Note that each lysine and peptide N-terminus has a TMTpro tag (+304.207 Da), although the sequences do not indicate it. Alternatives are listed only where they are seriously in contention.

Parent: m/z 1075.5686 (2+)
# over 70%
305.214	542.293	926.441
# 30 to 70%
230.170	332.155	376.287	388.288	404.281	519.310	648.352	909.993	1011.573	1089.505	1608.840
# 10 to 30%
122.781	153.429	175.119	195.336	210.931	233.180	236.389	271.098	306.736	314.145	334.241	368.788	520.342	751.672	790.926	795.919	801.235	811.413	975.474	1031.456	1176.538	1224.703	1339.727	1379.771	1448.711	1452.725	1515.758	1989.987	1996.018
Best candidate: VDEYDYSKPIQGQ (confident, 99%)
Formula: C84[13C]14H150N18[15N]4O31
Matched intensity: 56%
Backbone bonds with an ion: 9 of 12
Protein match: Succinate dehydrogenase [ubiquinone] flavoprotein subunit, mitochondrial (Sdha, Q8K2B3)
Protein positions: 601-613
Order taken from the database: P9-I10, Q11-Q13
Assigned peaks: 332.155 y3 +QGQ | 542.293 y5 +PI | 1339.727 y9 | 404.281 b1 +V | 519.310 b2 +D | 648.352 b3 +E | 811.413 b4 +Y | 926.441 b5 +D | 1089.505 b6 +Y | 1176.538 b7 +S | 1608.840 b8 +K | 909.993 b10 2+ +PI | 314.145 y3-H2O | 795.919 b8-H2O 2+ | 376.287 a1 | 520.342 internal-SK | 305.214 whole tag

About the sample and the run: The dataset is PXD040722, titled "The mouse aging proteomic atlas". The sample material stems from Mus musculus. The sample: strain: C57BL/6J; genotype: wild type; mixed in run: ages 6, 15, 24 and 30 months. Enzyme used for proteolysis: trypsin. Data acquired on Orbitrap Fusion Lumos.